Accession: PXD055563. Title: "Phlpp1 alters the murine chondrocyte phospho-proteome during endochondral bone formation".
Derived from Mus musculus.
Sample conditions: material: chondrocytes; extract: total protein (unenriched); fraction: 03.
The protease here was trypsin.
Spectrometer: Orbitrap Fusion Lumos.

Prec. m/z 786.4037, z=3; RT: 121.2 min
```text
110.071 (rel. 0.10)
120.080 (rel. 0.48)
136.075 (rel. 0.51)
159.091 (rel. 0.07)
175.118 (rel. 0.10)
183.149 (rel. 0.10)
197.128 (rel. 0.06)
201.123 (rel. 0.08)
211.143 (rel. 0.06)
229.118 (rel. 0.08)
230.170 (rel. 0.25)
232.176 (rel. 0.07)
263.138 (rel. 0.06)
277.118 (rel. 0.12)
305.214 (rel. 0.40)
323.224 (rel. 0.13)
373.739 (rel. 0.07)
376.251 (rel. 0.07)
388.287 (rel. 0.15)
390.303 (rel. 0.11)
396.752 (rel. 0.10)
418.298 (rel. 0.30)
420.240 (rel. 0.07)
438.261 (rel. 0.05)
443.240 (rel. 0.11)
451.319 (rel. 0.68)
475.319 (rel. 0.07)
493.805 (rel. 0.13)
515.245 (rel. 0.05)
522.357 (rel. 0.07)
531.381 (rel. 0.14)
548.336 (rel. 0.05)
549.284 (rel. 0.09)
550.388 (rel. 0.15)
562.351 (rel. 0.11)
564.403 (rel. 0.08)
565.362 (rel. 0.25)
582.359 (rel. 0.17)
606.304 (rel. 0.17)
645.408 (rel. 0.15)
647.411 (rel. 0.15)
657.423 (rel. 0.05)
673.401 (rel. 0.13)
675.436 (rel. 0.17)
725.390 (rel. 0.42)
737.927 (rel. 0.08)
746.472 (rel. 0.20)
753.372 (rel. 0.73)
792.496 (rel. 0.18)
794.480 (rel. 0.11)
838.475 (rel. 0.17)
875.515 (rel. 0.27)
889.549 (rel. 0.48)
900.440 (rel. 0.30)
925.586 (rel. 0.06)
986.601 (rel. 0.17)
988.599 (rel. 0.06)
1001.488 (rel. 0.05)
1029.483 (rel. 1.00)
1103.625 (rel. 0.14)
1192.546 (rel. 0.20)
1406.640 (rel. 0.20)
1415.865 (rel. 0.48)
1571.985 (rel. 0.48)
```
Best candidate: (tmtpro)-DEGFFEYVDILC(cam)NK(tmtpro)
Confidence in the match: very strong, 99%
Modifications: a TMTpro tag on the N-terminus, carbamidomethylation on C12 and a TMTpro tag on K14
Formula: C95[13C]14H163N19[15N]4O32S
Monoisotopic mass: 2356.1906 Da
Error: -0.6 ppm
Share of listed intensity explained: 49%
Backbone bonds with an ion: 12 of 13
From protein: Sphingomyelin synthase-related protein 1 (Samd8, Q9DA37)
Position in protein: 86-99
Stretches of unproven order: V8-D9
Peaks accounted for: {"immonium F": 120.080, "immonium Y": 136.075, "int(DI-CO)": 201.123, "int(DI)": 229.118, "int(YV)": 263.138, "int(FE)": 277.118, "cleaved tag": 305.214, "b1+": 420.240, "y1+": 451.319, "y2-NH3+": 548.336, "b2+": 549.284, "y2+": 565.362, "b3+": 606.304, "y3+": 725.390, "b4+": 753.372, "y4+": 838.475, "b5+": 900.440, "a6+": 1001.488, "b6+": 1029.483, "b7+": 1192.546, "b9+": 1406.640}
Further peaks fit a co-eluting peptide: (tmtpro)-LGSIAEIDLGVPPPIMK(tmtpro) (3+, m/z 786.80): b2+ 475.319, b3+ 562.351, y2+ 582.359, b4+ 675.436, b5+ 746.472, y4+ 792.496, b6+ 875.515, y5+ 889.549, y6+ 986.601, b7+ 988.599, b8+ 1103.625